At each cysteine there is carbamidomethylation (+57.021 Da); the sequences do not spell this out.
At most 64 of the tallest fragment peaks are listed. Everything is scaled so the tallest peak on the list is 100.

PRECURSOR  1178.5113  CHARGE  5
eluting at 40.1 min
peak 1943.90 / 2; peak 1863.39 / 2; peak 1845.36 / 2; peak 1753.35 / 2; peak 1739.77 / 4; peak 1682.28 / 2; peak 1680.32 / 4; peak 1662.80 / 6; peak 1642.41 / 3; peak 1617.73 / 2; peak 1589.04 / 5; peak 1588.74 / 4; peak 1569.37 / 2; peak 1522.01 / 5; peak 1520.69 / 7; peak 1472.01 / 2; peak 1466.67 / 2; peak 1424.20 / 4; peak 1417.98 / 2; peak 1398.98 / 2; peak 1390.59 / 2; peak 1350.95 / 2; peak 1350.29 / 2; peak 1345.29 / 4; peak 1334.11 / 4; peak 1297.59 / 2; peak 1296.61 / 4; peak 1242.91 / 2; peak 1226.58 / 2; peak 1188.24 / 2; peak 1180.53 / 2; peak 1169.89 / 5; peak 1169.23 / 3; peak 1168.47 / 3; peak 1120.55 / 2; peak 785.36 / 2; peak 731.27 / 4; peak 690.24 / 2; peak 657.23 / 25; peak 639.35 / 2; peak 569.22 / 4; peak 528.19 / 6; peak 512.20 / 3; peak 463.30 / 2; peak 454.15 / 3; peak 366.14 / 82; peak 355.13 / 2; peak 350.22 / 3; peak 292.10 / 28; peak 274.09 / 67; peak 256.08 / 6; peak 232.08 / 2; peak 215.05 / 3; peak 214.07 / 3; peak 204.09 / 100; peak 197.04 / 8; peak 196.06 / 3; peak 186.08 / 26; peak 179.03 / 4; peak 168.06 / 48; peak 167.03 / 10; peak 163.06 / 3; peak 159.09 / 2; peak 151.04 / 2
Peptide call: no reliable match

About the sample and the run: Cleaved with trypsin. Fragmentation by HCD.